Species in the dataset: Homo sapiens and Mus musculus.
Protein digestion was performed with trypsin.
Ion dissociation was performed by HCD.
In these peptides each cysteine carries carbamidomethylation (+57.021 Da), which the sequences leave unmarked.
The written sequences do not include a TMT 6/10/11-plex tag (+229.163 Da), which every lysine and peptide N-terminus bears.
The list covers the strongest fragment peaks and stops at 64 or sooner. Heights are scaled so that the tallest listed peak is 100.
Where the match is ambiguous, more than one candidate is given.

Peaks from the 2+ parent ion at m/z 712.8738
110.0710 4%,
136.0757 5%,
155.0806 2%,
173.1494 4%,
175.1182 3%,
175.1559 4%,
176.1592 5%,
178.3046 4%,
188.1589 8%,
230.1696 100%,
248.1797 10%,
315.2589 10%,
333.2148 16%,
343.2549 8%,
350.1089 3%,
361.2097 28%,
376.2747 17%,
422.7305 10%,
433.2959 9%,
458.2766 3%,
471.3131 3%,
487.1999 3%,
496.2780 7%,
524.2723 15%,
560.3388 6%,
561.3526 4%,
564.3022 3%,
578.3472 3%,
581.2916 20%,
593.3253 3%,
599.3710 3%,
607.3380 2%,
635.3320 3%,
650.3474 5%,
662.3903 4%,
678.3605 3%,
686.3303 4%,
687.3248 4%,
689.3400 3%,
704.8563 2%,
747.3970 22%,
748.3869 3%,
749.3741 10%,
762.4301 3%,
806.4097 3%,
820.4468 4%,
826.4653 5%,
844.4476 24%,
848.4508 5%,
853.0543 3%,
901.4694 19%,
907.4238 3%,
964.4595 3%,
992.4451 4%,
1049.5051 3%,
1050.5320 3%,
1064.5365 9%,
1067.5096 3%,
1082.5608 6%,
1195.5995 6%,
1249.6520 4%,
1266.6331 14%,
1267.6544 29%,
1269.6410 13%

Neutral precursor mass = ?
1423.733 Da, the result of (m/z minus 1.00728) times 2.

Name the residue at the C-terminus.
K, that is, lysine.

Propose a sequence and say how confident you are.
MYGPPGCGK
Conf.: almost certain, 99%

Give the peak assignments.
{"y1": 376.27, "y2": 433.30, "y3": 593.33, "y4": 650.35, "y5": 747.40, "y6": 844.45, "y6++": 422.73, "y7": 901.47, "y8": 1064.54, "b1": 361.21, "b2": 524.27, "b3": 581.29, "b7": 992.45, "a1": 333.21, "a2": 496.28, "a7": 964.46, "immonium Y": 136.08, "intact tag": 230.17}

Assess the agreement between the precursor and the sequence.
By calculation the m/z is 712.8752, which means an error of -1.9 ppm.

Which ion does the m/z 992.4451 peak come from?
You are looking at b7 at m/z 992.4451, which corresponds to the first 7 residues (MYGPPGC), charge 1+.

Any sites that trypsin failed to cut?
Missed sites: 0.